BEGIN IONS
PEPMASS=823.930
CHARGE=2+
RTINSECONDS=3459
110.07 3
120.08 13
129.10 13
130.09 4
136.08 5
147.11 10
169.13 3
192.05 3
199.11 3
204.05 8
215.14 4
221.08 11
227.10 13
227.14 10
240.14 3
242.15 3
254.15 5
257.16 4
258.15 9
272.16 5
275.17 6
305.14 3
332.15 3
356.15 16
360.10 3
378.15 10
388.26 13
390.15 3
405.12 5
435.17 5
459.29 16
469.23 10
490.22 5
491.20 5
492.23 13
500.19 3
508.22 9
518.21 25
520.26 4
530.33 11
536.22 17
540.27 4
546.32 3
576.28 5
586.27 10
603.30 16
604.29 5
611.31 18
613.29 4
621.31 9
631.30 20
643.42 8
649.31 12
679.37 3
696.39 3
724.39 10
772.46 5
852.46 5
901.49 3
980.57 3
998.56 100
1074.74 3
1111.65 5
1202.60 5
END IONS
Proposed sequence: [Acetyl]-GLC[Carbamidomethyl]YLPEELAALQK 99%
Calculated monoisotopic mass: 1645.8385 Da
Stretches of unproven order: G1-Y4, P6-E7
Fragment matches: 147.11 -> y1 +K; 275.17 -> y2 +Q; 388.26 -> y3 +L; 459.29 -> y4 +A; 530.33 -> y5 +A; 643.42 -> y6 +L; 772.46 -> y7 +E; 998.56 -> y9 +PE; 1111.65 -> y10 +L; 536.22 -> b4; 649.31 -> b5 +L; 129.10 -> y1-H2O; 130.09 -> y1-NH3; 257.16 -> y2-H2O; 258.15 -> y2-NH3; 518.21 -> b4-H2O; 631.30 -> b5-H2O; 508.22 -> a4; 621.31 -> a5; 199.11 -> internal-PE-CO; 227.10 -> internal-PE; 242.15 -> internal-LQ; 356.15 -> internal-PEE; 469.23 -> internal-LPEE; 540.27 -> internal-PEELA; 611.31 -> internal-PEELAA; 136.08 -> immonium Y

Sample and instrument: The biological material was derived from Homo sapiens. Dissociation method: HCD.